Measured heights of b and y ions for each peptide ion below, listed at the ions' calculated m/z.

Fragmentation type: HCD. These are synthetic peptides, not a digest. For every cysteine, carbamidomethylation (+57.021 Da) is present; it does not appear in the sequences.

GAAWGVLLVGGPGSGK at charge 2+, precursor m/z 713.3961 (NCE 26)
[129.066, 2] b2
[147.113, 2] y1
[200.103, 8] b3
[204.134, 8] y2
[291.166, 5] y3
[348.188, 1] y4
[386.182, 13] b4
[443.204, 14] b5
[445.241, 15] y5
[502.262, 29] y6
[542.272, 32] b6
[559.283, 94] y7
[613.848, 18] y13²⁺
[649.367, 3] y14²⁺
[655.356, 23] b7
[658.352, 70] y8
[684.885, 1] y15²⁺
[768.440, 20] b8
[771.436, 68] y9
[867.509, 17] b9
[884.520, 100] y10
[924.530, 6] b10
[981.552, 3] b11
[983.588, 24] y11
[1040.610, 85] y12
[1135.626, 1] b13
[1222.658, 2] b14
[1226.689, 7] y13

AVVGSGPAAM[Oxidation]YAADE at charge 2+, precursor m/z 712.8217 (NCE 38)
[148.060, 90] y1
[171.113, 79] b2
[263.087, 100] y2
[270.181, 12] b3
[327.203, 7] b4
[334.124, 11] y3
[414.235, 3] b5
[471.256, 5] b6
[568.225, 5] y5
[568.309, 2] b7
[639.346, 10] b8
[710.383, 18] b9
[857.419, 18] b10
[1020.482, 3] b11

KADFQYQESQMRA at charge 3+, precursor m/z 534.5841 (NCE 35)
[200.139, 5] b2
[246.156, 15] y2
[295.650, 11] b5²⁺
[296.647, 3] y5²⁺
[315.166, 20] b3
[377.197, 43] y3
[462.235, 28] b4
[505.255, 32] y4
[505.733, 3] b8²⁺
[590.293, 63] b5
[592.287, 100] y5
[721.330, 88] y6
[753.357, 27] b6
[849.388, 20] y7
[881.415, 6] b7
[1012.452, 6] y8

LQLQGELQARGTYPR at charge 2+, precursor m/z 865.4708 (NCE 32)
[175.119, 21] y1
[242.150, 100] b2
[272.172, 24] y2
[355.234, 17] b3
[435.235, 8] y3
[474.754, 4] y8²⁺
[483.293, 5] b4
[531.296, 47] y9²⁺
[536.283, 4] y4
[593.304, 29] y5
[624.328, 7] y11²⁺
[648.357, 3] b12²⁺
[669.357, 7] b6
[688.357, 14] y12²⁺
[744.900, 23] y13²⁺
[749.405, 3] y6
[782.441, 4] b7
[808.929, 14] y14²⁺
[820.442, 4] y7
[948.501, 3] y8
[1061.585, 3] y9
[1137.637, 12] b10
[1194.659, 5] b11
[1247.649, 8] y11
[1375.708, 4] y12
[1458.770, 24] b13
[1488.792, 6] y13
[1555.823, 7] b14

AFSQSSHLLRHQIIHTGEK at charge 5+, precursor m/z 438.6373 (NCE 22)
[147.113, 2] y1
[219.113, 28] b2
[286.145, 2] y5²⁺
[434.225, 8] y4
[463.259, 2] y8²⁺
[482.284, 2] y12³⁺
[527.971, 8] y13³⁺
[556.981, 9] y14³⁺
[571.283, 7] y5
[585.985, 100] b15³⁺
[585.992, 100] y15³⁺
[628.678, 17] y16³⁺
[657.689, 21] y17³⁺
[666.381, 5] y11²⁺
[684.367, 4] y6
[722.923, 2] y12²⁺

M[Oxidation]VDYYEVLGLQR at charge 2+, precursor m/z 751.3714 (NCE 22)
[175.119, 18] y1
[247.111, 37] b2
[473.283, 37] y4
[525.201, 31] b4
[586.367, 39] y5
[685.436, 37] y6
[688.265, 19] b5
[814.478, 39] y7
[817.307, 12] b6
[977.541, 69] y8
[1255.632, 100] y10

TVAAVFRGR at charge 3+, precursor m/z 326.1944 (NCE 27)
[175.119, 13] y1
[201.123, 5] b2
[232.140, 4] y2
[268.159, 2] y4²⁺
[317.693, 4] y5²⁺
[353.211, 9] y6²⁺
[388.730, 100] y7²⁺
[438.264, 16] y8²⁺
[535.310, 2] y4
[634.378, 2] y5
[705.415, 1] y6

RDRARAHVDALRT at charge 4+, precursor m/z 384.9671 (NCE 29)
[120.066, 5] y1
[214.622, 9] b3²⁺
[219.130, 3] b5³⁺
[272.135, 20] b2
[276.167, 6] y2
[288.161, 2] y5²⁺
[288.495, 27] b7³⁺
[321.518, 12] b8³⁺
[328.191, 3] b5²⁺
[337.695, 3] y6²⁺
[359.860, 100] b9³⁺
[363.710, 6] b6²⁺
[383.539, 28] b10³⁺
[389.251, 13] y3
[406.225, 5] y7²⁺
[421.234, 8] b11³⁺
[422.578, 31] y11³⁺
[432.239, 23] b7²⁺
[460.288, 60] y4
[460.920, 2] y12³⁺
[473.268, 4] b12³⁺
[481.773, 2] b8²⁺
[539.287, 6] b9²⁺
[555.312, 10] y10²⁺
[574.805, 10] b10²⁺
[575.315, 89] y5
[674.383, 11] y6

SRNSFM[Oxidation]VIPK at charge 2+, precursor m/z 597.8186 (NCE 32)
[147.113, 16] y1
[244.166, 100] y2
[296.646, 3] b5²⁺
[357.250, 4] y3
[370.163, 27] b6²⁺
[419.697, 7] b7²⁺
[445.215, 1] b4
[592.284, 11] b5
[739.319, 30] b6
[838.388, 45] b7
[951.472, 44] b8

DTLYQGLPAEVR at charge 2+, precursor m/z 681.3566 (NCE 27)
[175.119, 5] y1
[217.082, 16] b2
[274.187, 10] y2
[330.166, 39] b3
[342.706, 1] y6²⁺
[403.230, 2] y3
[435.246, 5] y8²⁺
[474.267, 2] y4
[493.229, 15] b4
[516.777, 9] y9²⁺
[571.320, 100] y5
[573.319, 2] y10²⁺
[621.288, 4] b5
[623.843, 1] y11²⁺
[678.309, 7] b6
[684.404, 12] y6
[741.425, 94] y7
[791.393, 5] b7
[869.484, 61] y8
[1032.547, 29] y9
[1145.631, 2] y10

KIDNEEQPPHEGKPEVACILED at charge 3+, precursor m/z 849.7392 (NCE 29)
[134.045, 15] y1
[242.186, 29] b2
[263.087, 41] y2
[357.213, 41] b3
[376.171, 36] y3
[587.295, 13] y10²⁺
[594.786, 20] b10²⁺
[600.299, 24] b5
[659.307, 23] b11²⁺
[729.341, 26] b6
[751.865, 49] b13²⁺
[800.392, 10] b14²⁺
[845.909, 18] y15²⁺
[857.400, 100] b7
[864.913, 59] b15²⁺
[914.447, 46] b16²⁺
[949.966, 46] b17²⁺
[1029.981, 80] b18²⁺
[1086.523, 72] b19²⁺
[1143.065, 26] b20²⁺